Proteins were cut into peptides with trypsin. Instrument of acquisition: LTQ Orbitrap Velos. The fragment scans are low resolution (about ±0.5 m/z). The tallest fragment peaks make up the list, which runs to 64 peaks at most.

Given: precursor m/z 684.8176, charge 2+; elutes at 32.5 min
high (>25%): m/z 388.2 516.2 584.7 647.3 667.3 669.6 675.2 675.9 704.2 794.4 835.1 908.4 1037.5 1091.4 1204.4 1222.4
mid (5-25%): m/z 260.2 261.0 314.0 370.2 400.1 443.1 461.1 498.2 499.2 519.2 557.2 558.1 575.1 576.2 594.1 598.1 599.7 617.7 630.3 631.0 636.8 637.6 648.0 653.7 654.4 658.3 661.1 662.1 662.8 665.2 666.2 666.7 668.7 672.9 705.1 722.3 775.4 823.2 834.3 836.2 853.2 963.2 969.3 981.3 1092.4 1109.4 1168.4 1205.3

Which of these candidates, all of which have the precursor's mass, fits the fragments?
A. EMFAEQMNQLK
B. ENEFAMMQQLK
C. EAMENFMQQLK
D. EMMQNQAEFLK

Answer: C (EAMENFMQQLK).

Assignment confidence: near certain
Peak labels:
* 260.2 = y2
* 314.0 = b3-H2O
* 370.2 = y3-H2O
* 388.2 = y3
* 443.1 = b4-H2O
* 461.1 = b4
* 498.2 = y4-H2O
* 499.2 = y4-NH3
* 516.2 = y4
* 519.2 = y8(2+)
* 557.2 = b5-H2O
* 575.1 = b5
* 584.7 = y9(2+)
* 630.3 = y5-NH3
* 647.3 = y5
* 675.9 = precursor-H2O(2+)
* 704.2 = b6-H2O
* 705.1 = b6-H2O M+1
* 722.3 = b6
* 794.4 = y6
* 853.2 = b7
* 908.4 = y7
* 963.2 = b8-H2O
* 981.3 = b8
* 1037.5 = y8
* 1091.4 = b9-H2O
* 1092.4 = b9-H2O M+1
* 1109.4 = b9
* 1168.4 = y9
* 1204.4 = b10-H2O
* 1205.3 = b10-H2O M+1
* 1222.4 = b10